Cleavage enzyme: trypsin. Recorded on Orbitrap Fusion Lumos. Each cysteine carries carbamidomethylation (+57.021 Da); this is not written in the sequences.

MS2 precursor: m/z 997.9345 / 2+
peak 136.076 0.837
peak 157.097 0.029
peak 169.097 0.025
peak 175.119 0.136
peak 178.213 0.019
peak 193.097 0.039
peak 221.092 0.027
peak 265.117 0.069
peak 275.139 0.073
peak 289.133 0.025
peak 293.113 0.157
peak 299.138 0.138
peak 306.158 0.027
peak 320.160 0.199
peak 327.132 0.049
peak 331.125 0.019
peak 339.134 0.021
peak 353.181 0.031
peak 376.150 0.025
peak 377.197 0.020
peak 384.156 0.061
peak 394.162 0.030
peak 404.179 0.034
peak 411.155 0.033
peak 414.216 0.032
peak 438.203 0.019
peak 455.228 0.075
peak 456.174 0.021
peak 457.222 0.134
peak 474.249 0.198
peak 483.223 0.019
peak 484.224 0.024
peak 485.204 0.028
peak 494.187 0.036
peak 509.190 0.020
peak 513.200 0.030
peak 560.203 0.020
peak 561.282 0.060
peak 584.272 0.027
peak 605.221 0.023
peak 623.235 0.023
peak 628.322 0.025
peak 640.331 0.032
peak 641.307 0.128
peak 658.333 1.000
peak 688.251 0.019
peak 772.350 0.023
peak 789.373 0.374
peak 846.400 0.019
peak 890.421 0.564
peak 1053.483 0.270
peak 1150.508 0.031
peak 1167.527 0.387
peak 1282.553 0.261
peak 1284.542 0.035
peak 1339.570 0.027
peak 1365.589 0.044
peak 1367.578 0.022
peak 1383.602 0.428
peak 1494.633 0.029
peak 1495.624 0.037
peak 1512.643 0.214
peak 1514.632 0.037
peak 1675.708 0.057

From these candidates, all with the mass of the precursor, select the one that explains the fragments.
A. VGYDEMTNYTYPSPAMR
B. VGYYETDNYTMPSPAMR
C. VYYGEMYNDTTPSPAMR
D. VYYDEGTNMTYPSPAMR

Choice B, VGYYETDNYTMPSPAMR.

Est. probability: 0.99
Peak identities:
136.076  Y immonium
157.097  b2
169.097  PA internal
175.119  y1
193.097  GY-CO internal
221.092  GY internal
265.117  YT internal
289.133  y2-NH3
293.113  YE internal
299.138  YY-CO internal
306.158  y2
320.160  b3
327.132  YY internal
331.125  TDN internal
353.181  PSPA internal
376.150  YET-H2O internal
377.197  y3
384.156  GYY internal
394.162  YET internal
455.228  a4
456.174  YYE internal
457.222  y4-NH3
474.249  y4
483.223  b4
484.224  PSPAM internal
494.187  TDNY internal
509.190  YETD internal
513.200  GYYE internal
561.282  y5
584.272  y10^2
641.307  y6-NH3
658.333  y6
772.350  y7-NH3
789.373  y7
890.421  y8
1053.483  y9
1150.508  y10-NH3
1167.527  y10
1282.553  y11
1365.589  y12-H2O
1383.602  y12
1494.633  y13-H2O
1495.624  y13-NH3
1512.643  y13
1675.708  y14